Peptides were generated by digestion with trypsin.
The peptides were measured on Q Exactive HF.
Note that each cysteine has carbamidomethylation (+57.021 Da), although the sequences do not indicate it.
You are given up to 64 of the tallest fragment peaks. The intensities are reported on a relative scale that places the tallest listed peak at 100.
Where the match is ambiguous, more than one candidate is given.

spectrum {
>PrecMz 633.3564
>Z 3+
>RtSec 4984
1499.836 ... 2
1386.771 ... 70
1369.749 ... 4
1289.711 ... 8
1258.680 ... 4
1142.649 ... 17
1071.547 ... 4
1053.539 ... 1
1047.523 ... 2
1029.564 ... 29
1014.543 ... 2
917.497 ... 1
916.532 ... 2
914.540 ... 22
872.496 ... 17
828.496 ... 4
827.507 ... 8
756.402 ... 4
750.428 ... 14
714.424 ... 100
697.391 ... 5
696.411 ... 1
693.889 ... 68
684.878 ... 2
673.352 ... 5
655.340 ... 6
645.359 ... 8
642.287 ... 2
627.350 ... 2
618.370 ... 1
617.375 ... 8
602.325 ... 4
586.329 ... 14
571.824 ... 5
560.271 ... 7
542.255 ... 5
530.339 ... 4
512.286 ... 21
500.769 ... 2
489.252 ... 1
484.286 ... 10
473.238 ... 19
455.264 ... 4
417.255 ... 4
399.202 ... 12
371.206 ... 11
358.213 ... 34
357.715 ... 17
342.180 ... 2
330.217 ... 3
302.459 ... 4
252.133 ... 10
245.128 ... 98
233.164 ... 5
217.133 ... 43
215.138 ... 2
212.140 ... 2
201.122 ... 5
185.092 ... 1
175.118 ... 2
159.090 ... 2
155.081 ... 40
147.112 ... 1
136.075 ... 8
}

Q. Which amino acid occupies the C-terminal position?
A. Lysine (K)

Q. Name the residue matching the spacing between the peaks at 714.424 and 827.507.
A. The match is leucine or isoleucine (L/I): gap 113.083, residue mass 113.084.

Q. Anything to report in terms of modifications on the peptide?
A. None to report.

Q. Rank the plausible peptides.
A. GPPFIPFIDSLPSLNRK - confident

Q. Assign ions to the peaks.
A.
ion	m/z
y6	714.424
internal-PF	245.128
y12	1386.771
y12++	693.889
internal-PF-CO	217.133
b2	155.081
internal-PFI	358.213
y9	1029.564
y8	914.540
b5	512.286
internal-PFID	473.238
y10	1142.649
y6++	357.715
y15++	872.496
y13++	750.428
b4	399.202
a4	371.206
b3	252.133
a5	484.286
y7	827.507
y5	617.375
y11++	645.359
y11	1289.711
internal-PFIDS	560.271
y6-NH3	697.391
internal-PFIDSL	673.352
y10++	571.824
internal-SL	201.122
y4	530.339
b7	756.402
y3	417.255
y12-NH3	1369.749
internal-PPFI	455.264
b10	1071.547
prec-H2O+++	627.350
internal-PPF	342.180
y12-H2O++	684.878
y1	147.112
b10-H2O	1053.539
y6-H2O	696.411
internal-PS	185.092

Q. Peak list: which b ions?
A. b2, b3, b4, b5, b7 and b10.